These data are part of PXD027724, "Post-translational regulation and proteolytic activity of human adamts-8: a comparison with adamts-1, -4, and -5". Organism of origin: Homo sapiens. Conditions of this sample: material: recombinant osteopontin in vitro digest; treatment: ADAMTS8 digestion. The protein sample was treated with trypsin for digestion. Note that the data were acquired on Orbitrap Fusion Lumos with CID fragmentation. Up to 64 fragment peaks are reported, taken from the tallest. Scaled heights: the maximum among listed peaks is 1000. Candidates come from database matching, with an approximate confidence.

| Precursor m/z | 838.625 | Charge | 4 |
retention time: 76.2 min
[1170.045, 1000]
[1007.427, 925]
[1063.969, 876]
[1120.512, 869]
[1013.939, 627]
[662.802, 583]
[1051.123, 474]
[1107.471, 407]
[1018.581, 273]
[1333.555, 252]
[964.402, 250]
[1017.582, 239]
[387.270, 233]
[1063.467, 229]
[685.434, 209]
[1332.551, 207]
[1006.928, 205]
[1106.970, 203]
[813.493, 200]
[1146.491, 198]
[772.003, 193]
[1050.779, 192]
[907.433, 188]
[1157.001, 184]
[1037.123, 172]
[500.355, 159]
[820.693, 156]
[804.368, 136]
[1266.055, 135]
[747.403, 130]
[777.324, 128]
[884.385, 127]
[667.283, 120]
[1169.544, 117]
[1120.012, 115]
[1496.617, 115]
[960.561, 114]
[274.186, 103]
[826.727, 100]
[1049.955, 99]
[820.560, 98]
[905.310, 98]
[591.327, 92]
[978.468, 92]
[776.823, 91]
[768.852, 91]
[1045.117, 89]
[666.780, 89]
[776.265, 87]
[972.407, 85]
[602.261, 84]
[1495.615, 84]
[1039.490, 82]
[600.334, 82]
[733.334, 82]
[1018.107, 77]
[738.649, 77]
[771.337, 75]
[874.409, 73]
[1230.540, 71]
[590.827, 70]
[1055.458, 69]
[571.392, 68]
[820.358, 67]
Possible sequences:
1. TVMENFVAFVDK[Carbamyl]C[Carbamidomethyl]C[Carbamidomethyl]AADDKEAC[Carbamidomethyl]FAVEGPK (0.90)
Mods: carbamylation on K12, carbamidomethylation on C13, carbamidomethylation on C14 and carbamidomethylation on C22 | Calculated mass: 3350.4716 Da | Intensity explained: 22% | Bonds covered: 15 of 28 | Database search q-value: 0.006 | Protein match: Albumin (ALB, P02769) | Residues: 569-597 | Observed mass: 3350.471 Da | Stretches of unproven order: T1-V2, M3-V7, D17-E20, A24-K29
Labelled peaks:
[1170.045, 1000] n/a
[1007.427, 925] n/a
[1063.969, 876] n/a
[1120.512, 869] n/a
[1013.939, 627] n/a
[662.802, 583] n/a
[1051.123, 474] y27^3+
[1107.471, 407] y19^2+
[1018.581, 273] n/a
[1333.555, 252] n/a
[964.402, 250] y17^2+
[1017.582, 239] n/a
[387.270, 233] n/a
[1063.467, 229] n/a
[685.434, 209] n/a
[1332.551, 207] n/a
[1006.928, 205] n/a
[1106.970, 203] n/a
[813.493, 200] n/a
[1146.491, 198] n/a
[772.003, 193] n/a
[1050.779, 192] n/a
[907.433, 188] y8
[1157.001, 184] y20^2+
[1037.123, 172] n/a
[500.355, 159] n/a
[820.693, 156] y21^3+
[804.368, 136] y15^2+
[1266.055, 135] y22^2+
[747.403, 130] y7
[777.324, 128] n/a
[884.385, 127] y16^2+
[667.283, 120] n/a
[1169.544, 117] n/a
[1120.012, 115] n/a
[1496.617, 115] n/a
[960.561, 114] n/a
[274.186, 103] n/a
[826.727, 100] n/a
[1049.955, 99] y18^2+
[820.560, 98] n/a
[905.310, 98] n/a
[591.327, 92] n/a
[978.468, 92] y9
[776.823, 91] n/a
[768.852, 91] y14^2+
[1045.117, 89] n/a
[666.780, 89] n/a
[776.265, 87] n/a
[972.407, 85] n/a
[602.261, 84] n/a
[1495.615, 84] n/a
[1039.490, 82] b9
[600.334, 82] y6
[733.334, 82] y13^2+
[1018.107, 77] n/a
[738.649, 77] y19^3+
[771.337, 75] n/a
[874.409, 73] b8-H2O
[1230.540, 71] y21^2+
[590.827, 70] n/a
[1055.458, 69] n/a
[571.392, 68] n/a
[820.358, 67] n/a